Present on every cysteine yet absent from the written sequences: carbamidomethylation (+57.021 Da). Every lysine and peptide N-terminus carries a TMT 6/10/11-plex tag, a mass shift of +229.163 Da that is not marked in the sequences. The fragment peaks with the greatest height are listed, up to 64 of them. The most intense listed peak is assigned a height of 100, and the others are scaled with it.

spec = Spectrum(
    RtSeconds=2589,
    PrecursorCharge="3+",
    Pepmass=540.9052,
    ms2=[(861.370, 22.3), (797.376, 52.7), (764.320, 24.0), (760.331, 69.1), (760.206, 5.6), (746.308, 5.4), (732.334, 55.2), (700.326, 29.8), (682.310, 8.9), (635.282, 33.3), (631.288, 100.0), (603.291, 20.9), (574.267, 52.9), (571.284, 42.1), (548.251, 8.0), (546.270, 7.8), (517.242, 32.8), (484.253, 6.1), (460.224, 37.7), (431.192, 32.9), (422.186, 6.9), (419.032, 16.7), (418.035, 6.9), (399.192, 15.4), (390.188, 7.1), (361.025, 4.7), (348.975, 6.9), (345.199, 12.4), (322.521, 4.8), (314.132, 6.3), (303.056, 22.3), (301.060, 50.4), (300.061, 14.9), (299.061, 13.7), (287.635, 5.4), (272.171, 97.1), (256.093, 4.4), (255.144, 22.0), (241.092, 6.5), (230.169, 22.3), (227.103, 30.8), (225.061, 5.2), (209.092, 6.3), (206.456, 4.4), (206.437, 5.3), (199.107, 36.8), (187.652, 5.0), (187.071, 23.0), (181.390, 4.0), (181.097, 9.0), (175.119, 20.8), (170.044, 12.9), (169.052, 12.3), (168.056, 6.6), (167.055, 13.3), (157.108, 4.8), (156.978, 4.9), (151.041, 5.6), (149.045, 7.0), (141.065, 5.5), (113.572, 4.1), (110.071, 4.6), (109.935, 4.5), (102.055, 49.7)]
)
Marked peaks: 631.288 b_5 | 272.171 y_2 | 760.331 b_6 | 732.334 a_6 | 574.267 b_4 | 797.376 y_7-CH4SO | 102.055 immonium E | 571.284 y_5-CH4SO | 460.224 b_2 | 199.107 int. EP-CO | 635.282 y_5 | 431.192 y_7++ | 517.242 b_3 | 227.103 int. EP | 700.326 y_6-CH4SO | 764.320 y_6 | 187.071 int. GE | 230.169 intact tag | 861.370 y_7 | 255.144 y_2-NH3 | 603.291 a_5 | 175.119 y_1 | 399.192 y_7-CH4SO++ | 345.199 b_1 | 548.251 y_4 | 546.270 a_4 | 422.186 y_7-H2O++ | 314.132 int. PES | 209.092 int. EP-H2O | 484.253 y_4-CH4SO | 746.308 y_6-H2O | 157.108 y_1-H2O
Matches:
#1 DDGGGEPESM[Oxidation]EPR: 99%
Mods: oxidation on M10 | Precursor mass error: +0.1 ppm | Matched intensity: 77% | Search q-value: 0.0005 | Protein match: Serpin family D member 1 (SERPIND1, F6R4P6) | Organism: Bos taurus | Precursor neutral mass: 1619.694 Da | Order taken from the database: M10-E11

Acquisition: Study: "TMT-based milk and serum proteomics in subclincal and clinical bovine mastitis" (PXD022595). Sampled organism(s): Bos taurus. Experimental condition: material: serum. Protease used: trypsin. MS used: Q Exactive.